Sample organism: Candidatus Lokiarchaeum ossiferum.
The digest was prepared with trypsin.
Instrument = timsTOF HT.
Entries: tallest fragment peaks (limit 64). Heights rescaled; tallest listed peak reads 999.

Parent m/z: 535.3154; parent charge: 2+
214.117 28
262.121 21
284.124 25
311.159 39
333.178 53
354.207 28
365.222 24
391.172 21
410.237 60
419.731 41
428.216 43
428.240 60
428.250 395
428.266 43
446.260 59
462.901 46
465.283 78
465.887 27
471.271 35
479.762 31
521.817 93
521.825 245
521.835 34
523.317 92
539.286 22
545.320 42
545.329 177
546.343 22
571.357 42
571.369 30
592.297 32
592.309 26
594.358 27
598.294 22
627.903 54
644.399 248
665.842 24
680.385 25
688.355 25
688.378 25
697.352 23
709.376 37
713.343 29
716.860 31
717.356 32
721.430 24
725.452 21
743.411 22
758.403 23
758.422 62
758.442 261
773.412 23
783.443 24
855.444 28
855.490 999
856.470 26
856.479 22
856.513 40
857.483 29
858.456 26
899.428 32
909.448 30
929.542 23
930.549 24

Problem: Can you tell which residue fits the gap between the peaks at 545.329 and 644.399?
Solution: The two peaks differ by 99.070; this matches valine (V), residue mass 99.068.

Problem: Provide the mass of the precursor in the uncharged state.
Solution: Neutral mass: 1068.616 Da; formula: (m/z − 1.00728) × 2.

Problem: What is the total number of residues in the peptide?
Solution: 10 residues long.

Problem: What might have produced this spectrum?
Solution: TLPNVVIADK [high, 99%]

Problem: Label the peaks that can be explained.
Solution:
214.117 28 internal NV
262.121 21 n/a
284.124 25 n/a
311.159 39 n/a
333.178 53 y3
354.207 28 n/a
365.222 24 n/a
391.172 21 n/a
410.237 60 internal PNVV
419.731 41 y8-NH3^2
428.216 43 n/a
428.240 60 n/a
428.250 395 y8^2
428.266 43 n/a
446.260 59 y4
462.901 46 n/a
465.283 78 n/a
465.887 27 n/a
471.271 35 n/a
479.762 31 n/a
521.817 93 n/a
521.825 245 n/a
521.835 34 n/a
523.317 92 n/a
539.286 22 n/a
545.320 42 n/a
545.329 177 y5
546.343 22 n/a
571.357 42 n/a
571.369 30 n/a
592.297 32 n/a
592.309 26 n/a
594.358 27 internal PNVVIA
598.294 22 n/a
627.903 54 n/a
644.399 248 y6
665.842 24 n/a
680.385 25 n/a
688.355 25 n/a
688.378 25 n/a
697.352 23 n/a
709.376 37 n/a
713.343 29 n/a
716.860 31 n/a
717.356 32 n/a
721.430 24 n/a
725.452 21 n/a
743.411 22 n/a
758.403 23 n/a
758.422 62 n/a
758.442 261 y7
773.412 23 n/a
783.443 24 n/a
855.444 28 n/a
855.490 999 y8
856.470 26 n/a
856.479 22 n/a
856.513 40 n/a
857.483 29 n/a
858.456 26 n/a
899.428 32 n/a
909.448 30 n/a
929.542 23 n/a
930.549 24 n/a

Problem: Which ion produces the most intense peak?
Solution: mz=855.490; ion=y8; description=the last 8 residues (PNVVIADK), charge 1+

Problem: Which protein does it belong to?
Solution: Uncharacterized protein (NEF87_004623, A0ABY6HXT8), residues 47 to 56.

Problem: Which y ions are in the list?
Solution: y3, y4, y5, y6, y7 and y8.

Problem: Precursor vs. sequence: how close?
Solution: With a calculated m/z of 535.3162, the error comes to -1.6 ppm.